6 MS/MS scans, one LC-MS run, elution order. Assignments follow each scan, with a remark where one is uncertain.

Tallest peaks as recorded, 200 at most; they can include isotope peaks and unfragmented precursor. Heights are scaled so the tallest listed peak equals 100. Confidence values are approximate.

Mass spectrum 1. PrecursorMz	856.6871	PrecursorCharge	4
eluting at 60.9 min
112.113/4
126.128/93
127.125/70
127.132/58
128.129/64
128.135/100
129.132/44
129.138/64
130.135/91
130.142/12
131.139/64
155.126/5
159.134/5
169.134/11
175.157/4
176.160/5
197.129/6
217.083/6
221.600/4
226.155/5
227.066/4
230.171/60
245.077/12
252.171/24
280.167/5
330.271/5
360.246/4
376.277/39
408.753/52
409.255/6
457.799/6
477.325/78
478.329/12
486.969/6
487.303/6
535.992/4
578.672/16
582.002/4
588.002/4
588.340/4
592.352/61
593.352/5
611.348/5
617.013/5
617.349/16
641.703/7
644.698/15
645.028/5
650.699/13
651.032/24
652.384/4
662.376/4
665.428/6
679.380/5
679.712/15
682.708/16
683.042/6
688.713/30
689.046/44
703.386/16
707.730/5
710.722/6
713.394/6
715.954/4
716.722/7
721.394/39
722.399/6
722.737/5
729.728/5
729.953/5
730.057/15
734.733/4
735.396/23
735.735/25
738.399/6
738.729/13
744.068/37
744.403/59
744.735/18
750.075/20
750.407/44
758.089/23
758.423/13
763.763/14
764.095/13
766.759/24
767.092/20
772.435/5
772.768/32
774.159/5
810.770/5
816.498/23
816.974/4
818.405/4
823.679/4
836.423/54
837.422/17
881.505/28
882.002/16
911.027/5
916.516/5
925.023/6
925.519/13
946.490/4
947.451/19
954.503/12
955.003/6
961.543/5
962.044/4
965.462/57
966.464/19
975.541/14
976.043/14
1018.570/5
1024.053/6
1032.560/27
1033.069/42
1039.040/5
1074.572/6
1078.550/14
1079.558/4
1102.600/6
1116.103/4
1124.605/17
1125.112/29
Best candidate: [+229.1629]-K[+229.1629]NDGVK[+229.1629]ESSESTNTT[+79.9663]IEDEDTK[+229.1629] - 50%; or [+229.1629]-K[+229.1629]NDGVK[+229.1629]ESSESTNT[+79.9663]TIEDEDTK[+229.1629] - 45%
These differ only in where the modification sits.
Assigned peaks (best match):
mz,ion
376.277,y1
477.325,y2
592.352,y3
721.394,y4
836.423,y5
965.462,y6
1078.550,y7
816.498,b3
408.753,b3^2
665.428,b6^2
729.953,b7^2
486.969,b7^3
816.974,b9^2
881.505,b10^2
588.002,b10^3
925.023,b11^2
617.013,b11^3
975.541,b12^2
650.699,b12^3
1032.560,b13^2
688.713,b13^3
703.386,y4-H2O
818.405,y5-H2O
947.451,y6-H2O
1024.053,b13-NH3^2
1074.572,b14-NH3^2
1124.605,b15-H3PO4^2
217.083,int ES
227.066,int ED-H2O
245.077,int ED
230.171,cleaved tag
126.128,reporter ion
127.125,reporter ion
127.132,reporter ion
128.129,reporter ion
128.135,reporter ion
129.132,reporter ion
129.138,reporter ion
130.135,reporter ion
130.142,reporter ion
131.139,reporter ion
409.255,b3^2 iso1
478.329,y2 iso1
487.303,b7^3 iso1
588.340,b10^3 iso1
593.352,y3 iso1
651.032,b12^3 iso1
689.046,b13^3 iso1
722.399,y4 iso1
837.422,y5 iso1
882.002,b10^2 iso1
925.519,b11^2 iso1
966.464,y6 iso1
976.043,b12^2 iso1
1033.069,b13^2 iso1
1079.558,y7 iso1
1125.112,b15-H3PO4^2 iso1

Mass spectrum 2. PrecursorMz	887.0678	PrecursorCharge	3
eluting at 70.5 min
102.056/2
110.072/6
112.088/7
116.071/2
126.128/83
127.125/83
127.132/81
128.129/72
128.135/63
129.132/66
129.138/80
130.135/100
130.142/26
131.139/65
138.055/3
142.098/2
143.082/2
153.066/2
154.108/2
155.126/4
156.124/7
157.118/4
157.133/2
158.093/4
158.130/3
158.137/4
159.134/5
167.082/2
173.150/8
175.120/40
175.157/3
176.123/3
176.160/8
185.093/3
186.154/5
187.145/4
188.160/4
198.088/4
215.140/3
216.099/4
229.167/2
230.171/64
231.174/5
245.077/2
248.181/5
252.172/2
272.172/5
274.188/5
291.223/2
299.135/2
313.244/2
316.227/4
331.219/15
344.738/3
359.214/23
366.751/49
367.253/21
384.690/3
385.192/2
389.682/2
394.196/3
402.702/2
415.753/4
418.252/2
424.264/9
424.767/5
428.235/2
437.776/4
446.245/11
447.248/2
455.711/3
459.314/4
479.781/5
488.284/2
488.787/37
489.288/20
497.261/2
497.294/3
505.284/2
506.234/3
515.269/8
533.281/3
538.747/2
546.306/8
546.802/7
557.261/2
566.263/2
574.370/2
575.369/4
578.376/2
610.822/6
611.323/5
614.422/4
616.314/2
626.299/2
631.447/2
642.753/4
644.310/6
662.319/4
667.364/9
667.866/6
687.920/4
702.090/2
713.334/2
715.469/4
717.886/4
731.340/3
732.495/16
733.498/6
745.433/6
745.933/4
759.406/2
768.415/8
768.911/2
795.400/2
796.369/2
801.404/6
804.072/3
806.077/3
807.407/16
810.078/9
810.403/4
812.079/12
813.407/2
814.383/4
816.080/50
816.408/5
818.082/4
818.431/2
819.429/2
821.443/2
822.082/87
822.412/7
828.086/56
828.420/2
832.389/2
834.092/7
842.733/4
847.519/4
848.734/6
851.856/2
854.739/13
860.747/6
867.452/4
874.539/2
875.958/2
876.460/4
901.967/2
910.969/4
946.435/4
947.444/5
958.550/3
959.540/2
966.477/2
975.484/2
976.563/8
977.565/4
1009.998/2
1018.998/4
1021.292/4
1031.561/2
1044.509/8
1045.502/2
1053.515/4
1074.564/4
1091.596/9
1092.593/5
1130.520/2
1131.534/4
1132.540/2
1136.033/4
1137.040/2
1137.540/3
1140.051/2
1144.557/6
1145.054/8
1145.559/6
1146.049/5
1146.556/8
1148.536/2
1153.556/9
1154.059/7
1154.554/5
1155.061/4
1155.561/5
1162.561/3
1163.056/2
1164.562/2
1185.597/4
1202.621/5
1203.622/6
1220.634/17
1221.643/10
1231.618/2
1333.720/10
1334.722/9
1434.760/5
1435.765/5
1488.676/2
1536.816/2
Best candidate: [+229.1629]-ESSES[+79.9663]T[+79.9663]NTTIEDEDTK[+229.1629]VR - 50%; or [+229.1629]-ESSES[+79.9663]TNT[+79.9663]TIEDEDTK[+229.1629]VR - 35%; or [+229.1629]-ESSEST[+79.9663]NT[+79.9663]TIEDEDTK[+229.1629]VR - 10%
These differ only in where the modification sits.
Assigned peaks (best match):
mz,ion
175.120,y1
274.188,y2
631.447,y3
316.227,y3^2
732.495,y4
366.751,y4^2
847.519,y5
424.264,y5^2
976.563,y6
488.787,y6^2
1091.596,y7
1220.634,y8
610.822,y8^2
1333.720,y9
667.364,y9^2
1434.760,y10
717.886,y10^2
768.415,y11^2
359.214,b1
446.245,b2
533.281,b3
662.319,b4
158.093,y1-NH3
614.422,y3-NH3
715.469,y4-NH3
415.753,y5-NH3^2
958.550,y6-H2O
959.540,y6-NH3
479.781,y6-H2O^2
1074.564,y7-NH3
1202.621,y8-H2O
759.406,y11-H2O^2
428.235,b2-H2O
515.269,b3-H2O
644.310,b4-H2O
731.340,b5-H3PO4
331.219,a1
418.252,a2
505.284,a3
102.056,immonium E
112.088,immonium R-NH3
230.171,cleaved tag
126.128,reporter ion
127.125,reporter ion
127.132,reporter ion
128.129,reporter ion
128.135,reporter ion
129.132,reporter ion
129.138,reporter ion
130.135,reporter ion
130.142,reporter ion
131.139,reporter ion
176.123,y1 iso1
231.174,cleaved tag iso1
367.253,y4^2 iso1
424.767,y5^2 iso1
447.248,b2 iso1
489.288,y6^2 iso1
611.323,y8^2 iso1
667.866,y9^2 iso1
733.498,y4 iso1
768.911,y11^2 iso1
977.565,y6 iso1
1092.593,y7 iso1
1203.622,y8-H2O iso1
1221.643,y8 iso1
1334.722,y9 iso1
1435.765,y10 iso1

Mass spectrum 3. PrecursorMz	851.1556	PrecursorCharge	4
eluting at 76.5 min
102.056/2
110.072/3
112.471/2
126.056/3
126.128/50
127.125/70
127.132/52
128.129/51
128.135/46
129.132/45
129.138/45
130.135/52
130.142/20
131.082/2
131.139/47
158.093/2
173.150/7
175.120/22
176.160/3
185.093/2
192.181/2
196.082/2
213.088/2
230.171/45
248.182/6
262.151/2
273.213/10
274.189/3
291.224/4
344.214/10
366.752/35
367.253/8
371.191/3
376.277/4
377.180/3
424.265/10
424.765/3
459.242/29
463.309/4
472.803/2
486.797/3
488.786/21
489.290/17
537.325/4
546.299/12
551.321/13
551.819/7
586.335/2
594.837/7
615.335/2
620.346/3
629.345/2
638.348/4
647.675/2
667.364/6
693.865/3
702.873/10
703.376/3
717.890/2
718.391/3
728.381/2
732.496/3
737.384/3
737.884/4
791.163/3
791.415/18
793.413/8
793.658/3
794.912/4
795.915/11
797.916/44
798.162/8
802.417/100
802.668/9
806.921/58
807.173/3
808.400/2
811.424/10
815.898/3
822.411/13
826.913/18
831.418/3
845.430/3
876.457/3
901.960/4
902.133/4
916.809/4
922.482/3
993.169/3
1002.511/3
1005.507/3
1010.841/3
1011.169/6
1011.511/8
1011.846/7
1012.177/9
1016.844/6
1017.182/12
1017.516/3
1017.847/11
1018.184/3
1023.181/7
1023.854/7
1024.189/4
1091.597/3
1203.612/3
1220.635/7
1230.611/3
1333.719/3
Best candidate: [+229.1629]-NDGVK[+229.1629]ESSES[+79.9663]TNT[+79.9663]TIEDEDTK[+229.1629]VR - 40%; or [+229.1629]-NDGVK[+229.1629]ESS[+79.9663]ESTNT[+79.9663]TIEDEDTK[+229.1629]VR - 20%; or [+229.1629]-NDGVK[+229.1629]ESSES[+79.9663]T[+79.9663]NTTIEDEDTK[+229.1629]VR - 10%; or [+229.1629]-NDGVK[+229.1629]ESSEST[+79.9663]NT[+79.9663]TIEDEDTK[+229.1629]VR - 5%
These differ only in where the modification sits.
Assigned peaks (best match):
mz,ion
175.120,y1
274.189,y2
732.496,y4
366.752,y4^2
424.265,y5^2
488.786,y6^2
1091.597,y7
546.299,y7^2
1220.635,y8
1333.719,y9
667.364,y9^2
717.890,y10^2
808.400,y11^2
344.214,b1
459.242,b2
615.335,b4
486.797,b5^2
551.321,b6^2
594.837,b7^2
638.348,b8^2
702.873,b9^2
158.093,y1-NH3
1203.612,y8-NH3
629.345,b8-H2O^2
693.865,b9-H2O^2
737.384,b10-H3PO4^2
102.056,immonium E
230.171,cleaved tag
126.128,reporter ion
127.125,reporter ion
127.132,reporter ion
128.129,reporter ion
128.135,reporter ion
129.132,reporter ion
129.138,reporter ion
130.135,reporter ion
130.142,reporter ion
131.139,reporter ion
367.253,y4^2 iso1
424.765,y5^2 iso1
489.290,y6^2 iso1
551.819,b6^2 iso1
703.376,b9^2 iso1
718.391,y10^2 iso1
737.884,b10-H3PO4^2 iso1

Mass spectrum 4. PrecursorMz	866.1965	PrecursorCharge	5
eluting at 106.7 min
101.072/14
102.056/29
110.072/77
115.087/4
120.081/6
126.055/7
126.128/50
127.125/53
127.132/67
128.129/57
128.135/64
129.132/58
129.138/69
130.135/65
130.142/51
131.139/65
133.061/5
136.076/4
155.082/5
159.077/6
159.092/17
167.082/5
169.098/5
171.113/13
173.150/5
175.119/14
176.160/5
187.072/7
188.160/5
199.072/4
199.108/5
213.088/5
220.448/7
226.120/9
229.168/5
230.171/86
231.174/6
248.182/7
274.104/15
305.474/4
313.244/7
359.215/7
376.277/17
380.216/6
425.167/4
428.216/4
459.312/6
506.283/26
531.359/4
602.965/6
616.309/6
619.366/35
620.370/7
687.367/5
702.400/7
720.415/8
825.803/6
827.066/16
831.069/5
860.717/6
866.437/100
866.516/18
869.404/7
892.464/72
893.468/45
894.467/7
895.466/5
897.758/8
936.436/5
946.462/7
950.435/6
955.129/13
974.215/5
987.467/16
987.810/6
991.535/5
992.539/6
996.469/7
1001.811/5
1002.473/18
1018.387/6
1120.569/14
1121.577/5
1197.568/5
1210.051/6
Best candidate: [+229.1629]-EFITGDVEPTDAES[+79.9663]AWHS[+79.9663]ENEEEDK[+229.1629]LAGDMK[+229.1629] - 40%; or [+229.1629]-EFITGDVEPT[+79.9663]DAES[+79.9663]AWHSENEEEDK[+229.1629]LAGDMK[+229.1629] - 30%; or [+229.1629]-EFITGDVEPT[+79.9663]DAESAWHS[+79.9663]ENEEEDK[+229.1629]LAGDMK[+229.1629] - 20%
These differ only in where the modification sits.
Assigned peaks (best match):
mz,ion
376.277,y1
359.215,b1
506.283,b2
619.366,b3
720.415,b4
892.464,b6
991.535,b7
1120.569,b8
702.400,b4-H2O
274.104,int TGD
102.056,immonium E
110.072,immonium H
120.081,immonium F
159.092,immonium W
230.171,cleaved tag
126.128,reporter ion
127.125,reporter ion
127.132,reporter ion
128.129,reporter ion
128.135,reporter ion
129.132,reporter ion
129.138,reporter ion
130.135,reporter ion
130.142,reporter ion
131.139,reporter ion
231.174,cleaved tag iso1
620.370,b3 iso1
893.468,b6 iso1
894.467,b6 iso2
895.466,b6 iso3
992.539,b7 iso1
1121.577,b8 iso1

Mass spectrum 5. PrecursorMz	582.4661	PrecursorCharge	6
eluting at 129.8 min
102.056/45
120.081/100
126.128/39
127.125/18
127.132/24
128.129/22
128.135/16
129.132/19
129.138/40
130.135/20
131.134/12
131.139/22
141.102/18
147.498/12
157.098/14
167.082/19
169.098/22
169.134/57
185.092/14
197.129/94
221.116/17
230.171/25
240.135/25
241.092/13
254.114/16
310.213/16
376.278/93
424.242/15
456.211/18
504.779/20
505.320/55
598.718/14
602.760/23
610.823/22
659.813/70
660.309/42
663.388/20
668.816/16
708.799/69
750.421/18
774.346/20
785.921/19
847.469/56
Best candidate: [+229.1629]-RRGS[+79.9663]GS[+79.9663]VDETLFALPAASEPVIPSSAEK[+229.1629] - 75%; or [+229.1629]-RRGSGS[+79.9663]VDET[+79.9663]LFALPAASEPVIPSSAEK[+229.1629] - 5%; or [+229.1629]-RRGS[+79.9663]GSVDET[+79.9663]LFALPAASEPVIPSSAEK[+229.1629] - 5%
These differ only in where the modification sits.
Assigned peaks (best match):
mz,ion
376.278,y1
505.320,y2
663.388,y4
750.421,y5
847.469,y6
424.242,y6^2
602.760,b8^2
774.346,b11^2
668.816,b10-H3PO4^2
708.799,b10-H2O^2
141.102,int PA-CO
157.098,int PS-CO
167.082,int PS-H2O
169.098,int PA
169.134,int PV-CO
185.092,int PS
197.129,int PV
240.135,int PAA
310.213,int PVI
456.211,int PAASE
102.056,immonium E
120.081,immonium F
230.171,cleaved tag
126.128,reporter ion
127.125,reporter ion
127.132,reporter ion
128.129,reporter ion
128.135,reporter ion
129.132,reporter ion
129.138,reporter ion
130.135,reporter ion
131.134,reporter ion
131.139,reporter ion

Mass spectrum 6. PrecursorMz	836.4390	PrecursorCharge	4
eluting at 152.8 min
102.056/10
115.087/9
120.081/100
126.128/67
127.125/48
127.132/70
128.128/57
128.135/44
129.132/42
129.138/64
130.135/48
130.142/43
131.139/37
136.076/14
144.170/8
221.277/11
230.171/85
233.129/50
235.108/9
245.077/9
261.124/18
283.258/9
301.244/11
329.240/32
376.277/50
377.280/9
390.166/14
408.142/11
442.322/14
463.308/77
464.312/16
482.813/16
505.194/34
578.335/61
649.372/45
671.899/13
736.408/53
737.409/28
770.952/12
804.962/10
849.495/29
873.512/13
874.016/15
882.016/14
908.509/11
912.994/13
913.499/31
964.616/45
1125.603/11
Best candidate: [+229.1629]-VLS[+79.9663]PLRSPPLLGSESPYEDFLSADSK[+229.1629] - 65%; or [+229.1629]-VLSPLRS[+79.9663]PPLLGSESPYEDFLSADSK[+229.1629] - 20%
These differ only in where the modification sits.
Assigned peaks (best match):
mz,ion
376.277,y1
463.308,y2
578.335,y3
649.372,y4
736.408,y5
849.495,y6
329.240,b1
442.322,b2
964.616,b7-H3PO4
482.813,b7-H3PO4^2
804.962,b13-H2O^2
912.994,b15-H2O^2
301.244,a1
233.129,int PY-CO
245.077,int ED
261.124,int PY
390.166,int PYE
408.142,int YED
505.194,int PYED
102.056,immonium E
120.081,immonium F
136.076,immonium Y
230.171,cleaved tag
126.128,reporter ion
127.125,reporter ion
127.132,reporter ion
128.128,reporter ion
128.135,reporter ion
129.132,reporter ion
129.138,reporter ion
130.135,reporter ion
130.142,reporter ion
131.139,reporter ion
377.280,y1 iso1
464.312,y2 iso1
737.409,y5 iso1

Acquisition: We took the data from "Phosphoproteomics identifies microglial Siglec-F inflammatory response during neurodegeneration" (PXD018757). Derived from Mus musculus. Digestion protease: trypsin. Frag. method: HCD.